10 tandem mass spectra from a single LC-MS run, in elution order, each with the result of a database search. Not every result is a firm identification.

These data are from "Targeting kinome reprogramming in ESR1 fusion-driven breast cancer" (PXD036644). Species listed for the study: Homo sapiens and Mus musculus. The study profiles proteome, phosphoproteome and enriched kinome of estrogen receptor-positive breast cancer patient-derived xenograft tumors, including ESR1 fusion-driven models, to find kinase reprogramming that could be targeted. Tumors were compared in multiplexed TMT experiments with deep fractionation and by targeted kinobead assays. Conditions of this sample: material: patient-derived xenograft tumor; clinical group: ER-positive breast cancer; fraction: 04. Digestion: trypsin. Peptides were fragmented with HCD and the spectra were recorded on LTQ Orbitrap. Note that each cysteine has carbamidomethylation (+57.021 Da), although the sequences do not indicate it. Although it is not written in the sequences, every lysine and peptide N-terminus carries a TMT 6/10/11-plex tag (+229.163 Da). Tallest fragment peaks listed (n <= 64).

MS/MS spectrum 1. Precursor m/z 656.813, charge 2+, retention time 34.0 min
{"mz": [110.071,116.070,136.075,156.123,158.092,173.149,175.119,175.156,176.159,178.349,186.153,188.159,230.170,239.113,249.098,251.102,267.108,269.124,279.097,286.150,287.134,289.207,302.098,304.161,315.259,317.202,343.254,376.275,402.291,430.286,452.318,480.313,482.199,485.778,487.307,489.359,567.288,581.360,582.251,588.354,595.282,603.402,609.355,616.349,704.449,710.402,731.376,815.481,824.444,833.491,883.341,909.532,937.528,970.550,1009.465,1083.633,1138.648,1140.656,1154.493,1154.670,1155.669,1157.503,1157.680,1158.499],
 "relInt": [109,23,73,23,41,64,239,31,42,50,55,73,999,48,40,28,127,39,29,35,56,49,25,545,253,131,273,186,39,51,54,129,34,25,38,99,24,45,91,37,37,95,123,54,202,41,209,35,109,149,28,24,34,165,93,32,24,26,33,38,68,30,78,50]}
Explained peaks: 136.075 -> imm Y, 158.092 -> y1-17, 175.119 -> y1, 230.170 -> whole tag, 286.150 -> y2-18, 287.134 -> y2-17, 289.207 -> a1, 302.098 -> internal-GED, 304.161 -> y2, 317.202 -> b1, 402.291 -> a2, 430.286 -> b2, 487.307 -> b3, 582.251 -> y4, 588.354 -> a4, 616.349 -> b4, 731.376 -> b5, 883.341 -> y7, 1009.465 -> b7
Sequence: SIGEDYDER [99%]

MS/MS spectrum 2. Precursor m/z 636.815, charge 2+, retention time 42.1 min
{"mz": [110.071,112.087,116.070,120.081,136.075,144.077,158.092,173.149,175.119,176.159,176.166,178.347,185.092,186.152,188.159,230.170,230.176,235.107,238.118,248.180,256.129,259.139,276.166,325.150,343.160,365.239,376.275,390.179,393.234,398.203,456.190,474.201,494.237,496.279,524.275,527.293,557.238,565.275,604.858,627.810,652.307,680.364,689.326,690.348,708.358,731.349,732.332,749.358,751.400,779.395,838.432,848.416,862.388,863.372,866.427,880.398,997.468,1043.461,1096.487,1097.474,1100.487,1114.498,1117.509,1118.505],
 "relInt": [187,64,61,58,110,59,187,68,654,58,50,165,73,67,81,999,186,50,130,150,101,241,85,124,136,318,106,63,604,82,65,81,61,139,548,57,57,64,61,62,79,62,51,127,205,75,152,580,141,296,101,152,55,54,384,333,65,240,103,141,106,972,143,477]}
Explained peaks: 112.087 -> imm R-17, 136.075 -> imm Y, 158.092 -> y1-17, 175.119 -> y1, 185.092 -> internal-PS, 230.170 -> whole tag, 238.118 -> internal-PSA-18, 256.129 -> internal-PSA, 259.139 -> y2-17, 276.166 -> y2, 343.160 -> internal-PSAS, 365.239 -> a1, 390.179 -> y3-17, 393.234 -> b1, 474.201 -> internal-PSASM, 494.237 -> y4, 496.279 -> a2, 524.275 -> b2, 565.275 -> y5, 627.810 -> prec-18^2, 652.307 -> y6, 680.364 -> a4, 690.348 -> b4-18, 708.358 -> b4, 731.349 -> y7-18, 732.332 -> y7-17, 749.358 -> y7, 751.400 -> a5, 779.395 -> b5, 838.432 -> a6, 848.416 -> b6-18, 862.388 -> y8-18, 863.372 -> y8-17, 866.427 -> b6, 880.398 -> y8, 997.468 -> b7
Sequence: YMPSASMTR [99%]

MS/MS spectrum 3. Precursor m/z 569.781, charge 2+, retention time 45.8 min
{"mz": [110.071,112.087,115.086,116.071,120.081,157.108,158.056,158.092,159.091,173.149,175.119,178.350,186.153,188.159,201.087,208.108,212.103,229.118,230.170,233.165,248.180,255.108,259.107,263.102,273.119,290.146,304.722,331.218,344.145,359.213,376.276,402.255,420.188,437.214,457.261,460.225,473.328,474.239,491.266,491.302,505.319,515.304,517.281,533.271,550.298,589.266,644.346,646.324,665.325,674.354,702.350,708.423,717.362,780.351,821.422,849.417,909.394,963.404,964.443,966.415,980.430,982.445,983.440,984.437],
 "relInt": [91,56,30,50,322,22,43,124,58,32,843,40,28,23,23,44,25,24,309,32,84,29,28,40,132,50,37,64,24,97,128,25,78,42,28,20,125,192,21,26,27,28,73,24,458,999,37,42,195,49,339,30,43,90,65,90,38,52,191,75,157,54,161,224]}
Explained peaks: 112.087 -> imm R-17, 120.081 -> imm F, 157.108 -> y1-18, 158.092 -> y1-17, 175.119 -> y1, 229.118 -> internal-DL, 230.170 -> whole tag, 263.102 -> internal-FD, 273.119 -> y2-17, 290.146 -> y2, 331.218 -> a1, 344.145 -> internal-DDL, 359.213 -> b1, 420.188 -> y3-17, 437.214 -> y3, 474.239 -> b2, 533.271 -> y4-17, 550.298 -> y4, 589.266 -> b3, 665.325 -> y5, 674.354 -> a4, 702.350 -> b4, 780.351 -> y6, 821.422 -> a5, 849.417 -> b5, 964.443 -> b6
Sequence: EDDLFDR [99%]

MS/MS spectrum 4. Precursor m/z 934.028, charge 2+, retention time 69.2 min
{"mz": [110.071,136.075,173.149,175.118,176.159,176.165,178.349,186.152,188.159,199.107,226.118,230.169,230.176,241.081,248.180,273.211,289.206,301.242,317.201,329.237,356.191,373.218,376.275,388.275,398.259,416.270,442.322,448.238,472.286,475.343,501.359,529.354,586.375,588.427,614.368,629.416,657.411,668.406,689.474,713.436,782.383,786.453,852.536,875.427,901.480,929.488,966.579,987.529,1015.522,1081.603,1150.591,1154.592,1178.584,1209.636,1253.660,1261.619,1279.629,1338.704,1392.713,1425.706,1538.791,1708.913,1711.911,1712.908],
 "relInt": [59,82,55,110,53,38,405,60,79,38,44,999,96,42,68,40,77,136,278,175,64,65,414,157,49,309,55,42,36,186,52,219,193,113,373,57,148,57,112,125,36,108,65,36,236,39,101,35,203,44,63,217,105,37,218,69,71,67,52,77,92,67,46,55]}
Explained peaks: 175.118 -> y1, 226.118 -> internal-PGA, 230.169 -> whole tag, 301.242 -> a1, 329.237 -> b1, 356.191 -> y3-17, 373.218 -> y3, 442.322 -> b2, 472.286 -> y4, 586.375 -> a4, 614.368 -> b4, 668.406 -> y6, 713.436 -> b5, 929.488 -> y8, 1154.592 -> y11, 1253.660 -> y12, 1425.706 -> y14, 1538.791 -> y15
Sequence: VLGDVPGACTPVVPTR [90%]

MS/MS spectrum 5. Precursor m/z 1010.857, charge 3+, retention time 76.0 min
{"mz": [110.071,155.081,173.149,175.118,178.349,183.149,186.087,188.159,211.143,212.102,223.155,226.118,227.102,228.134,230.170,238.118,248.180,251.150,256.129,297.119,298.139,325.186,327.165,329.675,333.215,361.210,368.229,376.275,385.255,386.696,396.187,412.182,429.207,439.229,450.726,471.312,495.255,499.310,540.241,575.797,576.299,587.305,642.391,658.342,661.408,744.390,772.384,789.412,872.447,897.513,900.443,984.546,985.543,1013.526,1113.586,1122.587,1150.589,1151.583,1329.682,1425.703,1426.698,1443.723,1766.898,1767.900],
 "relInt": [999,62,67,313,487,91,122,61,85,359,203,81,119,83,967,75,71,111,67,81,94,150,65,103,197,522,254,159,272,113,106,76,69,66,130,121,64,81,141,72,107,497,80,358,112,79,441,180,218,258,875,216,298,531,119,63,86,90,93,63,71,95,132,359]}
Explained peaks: 110.071 -> imm H, 155.081 -> internal-PG, 175.118 -> y1, 183.149 -> internal-LP-28, 186.087 -> internal-AN, 211.143 -> internal-LP, 212.102 -> internal-PN, 223.155 -> internal-LH-28, 227.102 -> internal-PE, 228.134 -> internal-NL, 230.170 -> whole tag, 238.118 -> internal-PGT-18, 251.150 -> internal-LH, 256.129 -> internal-PGT, 298.139 -> internal-PEA, 325.186 -> internal-LPN, 327.165 -> internal-PGTA, 333.215 -> a1, 361.210 -> b1, 368.229 -> y3-17, 385.255 -> y3, 412.182 -> internal-PEAN, 429.207 -> internal-NLNS, 439.229 -> internal-PNLN, 540.241 -> internal-PEANQ, 575.797 -> b8^2, 576.299 -> b8^2 13C, 587.305 -> b3, 642.391 -> y6, 658.342 -> b4, 744.390 -> a5, 772.384 -> b5, 872.447 -> a6, 897.513 -> y9, 900.443 -> b6, 984.546 -> y10, 985.543 -> y10 13C, 1013.526 -> b7, 1113.586 -> y11, 1122.587 -> a8, 1150.589 -> b8, 1151.583 -> b8 13C, 1425.703 -> y14-17, 1426.698 -> y14-17 13C, 1766.898 -> y17, 1767.900 -> y17 13C
Sequence: MPEANQLHLPNLNSQESPGTASVPLR as its M+1 isotope [40%]; else MPEANQLHLPNLNSQ(+0.98)ESPGTASVPLR [25%]; else MPEANQLHLPNLN(+0.98)SQESPGTASVPLR [10%]; else MPEANQLHLPN(+0.98)LNSQESPGTASVPLR [10%]

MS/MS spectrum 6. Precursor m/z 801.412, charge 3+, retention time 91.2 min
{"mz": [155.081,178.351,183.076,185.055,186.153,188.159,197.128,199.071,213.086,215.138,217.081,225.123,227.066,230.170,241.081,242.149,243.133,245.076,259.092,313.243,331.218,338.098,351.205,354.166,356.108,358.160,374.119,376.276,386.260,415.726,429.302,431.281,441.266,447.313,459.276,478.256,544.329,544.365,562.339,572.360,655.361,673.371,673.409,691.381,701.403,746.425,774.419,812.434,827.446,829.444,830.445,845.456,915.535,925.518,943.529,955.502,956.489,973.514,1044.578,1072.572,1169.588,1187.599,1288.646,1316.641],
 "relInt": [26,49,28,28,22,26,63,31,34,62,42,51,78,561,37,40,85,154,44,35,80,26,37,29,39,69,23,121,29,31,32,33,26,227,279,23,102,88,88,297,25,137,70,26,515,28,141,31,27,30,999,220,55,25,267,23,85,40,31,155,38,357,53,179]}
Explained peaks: no ion series assigned
Sequence: unassigned

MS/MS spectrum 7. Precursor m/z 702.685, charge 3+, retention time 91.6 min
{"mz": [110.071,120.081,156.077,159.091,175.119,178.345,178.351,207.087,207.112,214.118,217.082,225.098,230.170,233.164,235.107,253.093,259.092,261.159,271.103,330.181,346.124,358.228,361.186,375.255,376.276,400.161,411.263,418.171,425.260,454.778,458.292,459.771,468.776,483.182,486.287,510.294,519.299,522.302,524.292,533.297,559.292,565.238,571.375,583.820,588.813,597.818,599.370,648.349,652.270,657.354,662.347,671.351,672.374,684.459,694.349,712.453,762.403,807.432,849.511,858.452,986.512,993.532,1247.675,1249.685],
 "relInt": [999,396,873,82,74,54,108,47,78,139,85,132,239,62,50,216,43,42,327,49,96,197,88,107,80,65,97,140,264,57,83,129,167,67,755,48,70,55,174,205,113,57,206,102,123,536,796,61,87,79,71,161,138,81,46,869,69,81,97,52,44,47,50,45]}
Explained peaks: 110.071 -> imm H, 120.081 -> imm F, 156.077 -> y1, 207.087 -> internal-HS-18, 207.112 -> internal-SF-28, 217.082 -> internal-SE, 225.098 -> internal-HS, 230.170 -> whole tag, 233.164 -> internal-FL-28, 235.107 -> internal-SF, 253.093 -> y2-18, 259.092 -> internal-EE, 261.159 -> internal-FL, 271.103 -> y2, 346.124 -> internal-SEE, 358.228 -> b1, 400.161 -> y3-18, 418.171 -> y3, 425.260 -> b5^2, 458.292 -> a2, 459.771 -> b6-18^2, 468.776 -> b6^2, 483.182 -> internal-HSEE, 486.287 -> b2, 524.292 -> b7-18^2, 533.297 -> b7^2, 565.238 -> y4, 571.375 -> a3, 588.813 -> b8-18^2, 597.818 -> b8^2, 599.370 -> b3, 652.270 -> y5, 662.347 -> b9-18^2, 671.351 -> b9^2, 684.459 -> a4, 712.453 -> b4, 762.403 -> b11-18^2, 849.511 -> b5
Sequence: QQILHSEEFLSFFDH [99%]

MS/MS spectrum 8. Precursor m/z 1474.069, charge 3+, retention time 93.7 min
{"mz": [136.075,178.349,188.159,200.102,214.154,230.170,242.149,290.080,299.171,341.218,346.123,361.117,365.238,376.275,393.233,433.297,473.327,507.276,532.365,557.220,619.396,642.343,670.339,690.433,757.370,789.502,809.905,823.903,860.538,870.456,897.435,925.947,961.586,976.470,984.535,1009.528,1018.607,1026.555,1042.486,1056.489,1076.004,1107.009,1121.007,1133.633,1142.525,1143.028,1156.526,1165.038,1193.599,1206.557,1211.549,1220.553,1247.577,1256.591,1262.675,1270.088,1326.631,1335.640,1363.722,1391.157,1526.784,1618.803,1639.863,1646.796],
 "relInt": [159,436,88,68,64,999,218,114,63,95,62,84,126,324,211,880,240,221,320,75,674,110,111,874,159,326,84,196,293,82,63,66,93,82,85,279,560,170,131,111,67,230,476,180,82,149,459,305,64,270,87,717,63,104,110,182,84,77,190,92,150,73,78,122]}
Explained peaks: 136.075 -> imm Y, 200.102 -> internal-AQ, 214.154 -> internal-LQ-28, 230.170 -> whole tag, 242.149 -> internal-LQ, 290.080 -> internal-CE, 299.171 -> internal-AQV, 341.218 -> internal-QVL, 346.123 -> internal-TED, 361.117 -> internal-CEA, 365.238 -> a1, 376.275 -> y1, 393.233 -> b1, 433.297 -> y2, 507.276 -> b2, 532.365 -> y3, 619.396 -> y4, 642.343 -> a3, 670.339 -> b3, 690.433 -> y5, 757.370 -> b4, 789.502 -> y6, 823.903 -> b12^2, 860.538 -> y7, 870.456 -> b5, 897.435 -> b13^2, 925.947 -> b14^2, 961.586 -> y8, 976.470 -> b15^2, 1009.528 -> b6-17, 1018.607 -> y9, 1026.555 -> b6, 1056.489 -> b16^2, 1121.007 -> b17^2, 1133.633 -> y10, 1156.526 -> b18^2, 1211.549 -> b19-18^2, 1220.553 -> b19^2, 1262.675 -> y11, 1270.088 -> b20^2, 1326.631 -> b21^2, 1363.722 -> y12, 1526.784 -> y13, 1618.803 -> a12, 1639.863 -> y14, 1646.796 -> b12
Sequence: YNYSLRPSGSYEFGTCEAQVLQLYTEDGTAVASVGK as its M+1 isotope [95%]

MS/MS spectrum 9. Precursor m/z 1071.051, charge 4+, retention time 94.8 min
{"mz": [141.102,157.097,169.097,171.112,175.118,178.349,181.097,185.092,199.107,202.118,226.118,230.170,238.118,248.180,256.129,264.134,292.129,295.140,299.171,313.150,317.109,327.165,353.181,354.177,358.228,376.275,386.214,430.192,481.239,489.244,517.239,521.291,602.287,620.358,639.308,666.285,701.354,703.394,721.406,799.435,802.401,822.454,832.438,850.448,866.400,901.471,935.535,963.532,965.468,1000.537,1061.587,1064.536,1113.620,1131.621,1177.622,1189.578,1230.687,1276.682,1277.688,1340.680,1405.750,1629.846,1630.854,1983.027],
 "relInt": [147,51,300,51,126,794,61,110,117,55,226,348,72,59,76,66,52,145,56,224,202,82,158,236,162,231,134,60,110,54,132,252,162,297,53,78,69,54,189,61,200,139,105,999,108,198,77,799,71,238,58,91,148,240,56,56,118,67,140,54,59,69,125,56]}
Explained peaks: 175.118 -> y1, 226.118 -> internal-GAP, 230.170 -> whole tag, 238.118 -> internal-APS-18, 256.129 -> internal-APS, 327.165 -> internal-PTGA, 353.181 -> internal-PAPS, 354.177 -> internal-PQQ, 358.228 -> b1, 386.214 -> y4-64, 517.239 -> internal-PQQY, 521.291 -> b2, 602.287 -> y6-64, 620.358 -> b3, 666.285 -> y6, 701.354 -> y7-64, 703.394 -> b4-18, 721.406 -> b4, 802.401 -> y8-64, 822.454 -> a5, 832.438 -> b5-18, 850.448 -> b5, 866.400 -> y8, 901.471 -> y9-64, 935.535 -> a6, 963.532 -> b6, 965.468 -> y9, 1000.537 -> y10-64, 1064.536 -> y10, 1113.620 -> b8-18, 1131.621 -> b8, 1177.622 -> y11, 1230.687 -> b9, 1276.682 -> y12-64, 1340.680 -> y12, 1629.846 -> y15-64, 1630.854 -> y15-64 13C
Sequence: QYVTELPAVPAPSQ(+0.98)PTGAPTPSPAPQQYIVVTVSEGAM(+15.99)R [25%]; else QYVTELPAVPAPSQPTGAPTPSPAPQQ(+0.98)YIVVTVSEGAM(+15.99)R [20%]; else QYVTELPAVPAPSQPTGAPTPSPAPQ(+0.98)QYIVVTVSEGAM(+15.99)R [20%]; else QYVTELPAVPAPSQPTGAPTPSPAPQQYIVVTVSEGAM(+15.99)R as its M+1 isotope [20%]

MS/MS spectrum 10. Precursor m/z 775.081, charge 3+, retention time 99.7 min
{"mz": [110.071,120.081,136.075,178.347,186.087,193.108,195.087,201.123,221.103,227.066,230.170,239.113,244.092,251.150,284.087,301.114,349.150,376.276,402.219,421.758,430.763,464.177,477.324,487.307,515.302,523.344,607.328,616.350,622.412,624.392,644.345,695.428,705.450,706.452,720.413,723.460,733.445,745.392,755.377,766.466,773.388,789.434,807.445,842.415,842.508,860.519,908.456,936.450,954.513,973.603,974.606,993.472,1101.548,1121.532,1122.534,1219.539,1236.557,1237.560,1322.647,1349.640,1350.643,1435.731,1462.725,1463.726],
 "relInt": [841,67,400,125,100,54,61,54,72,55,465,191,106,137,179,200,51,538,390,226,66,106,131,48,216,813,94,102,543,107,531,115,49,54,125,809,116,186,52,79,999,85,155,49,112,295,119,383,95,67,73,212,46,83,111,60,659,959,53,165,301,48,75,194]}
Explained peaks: 110.071 -> imm H, 120.081 -> imm F, 136.075 -> imm Y, 186.087 -> internal-GQ, 201.123 -> internal-TV, 221.103 -> internal-HT-18, 230.170 -> whole tag, 239.113 -> internal-HT, 244.092 -> internal-QD, 251.150 -> internal-LH, 301.114 -> internal-GQD, 349.150 -> internal-YGQ, 376.276 -> y1, 402.219 -> b2, 421.758 -> y5-18^2, 430.763 -> y5^2, 464.177 -> internal-YGQD, 487.307 -> y6^2, 515.302 -> b3, 523.344 -> y2, 616.350 -> a4, 622.412 -> y3, 644.345 -> b4, 705.450 -> y4-18, 706.452 -> y4-18 13C, 723.460 -> y4, 745.392 -> a5, 755.377 -> b5-18, 773.388 -> b5, 842.508 -> y5-18, 860.519 -> y5, 908.456 -> a6, 936.450 -> b6, 973.603 -> y6, 974.606 -> y6 13C, 993.472 -> b7, 1121.532 -> b8, 1122.534 -> b8 13C, 1219.539 -> b9-17, 1236.557 -> b9, 1237.560 -> b9 13C, 1349.640 -> b10, 1350.643 -> b10 13C, 1462.725 -> b11, 1463.726 -> b11 13C
Sequence: GDLEEYGQDLLHTVFK as its M+1 isotope [90%]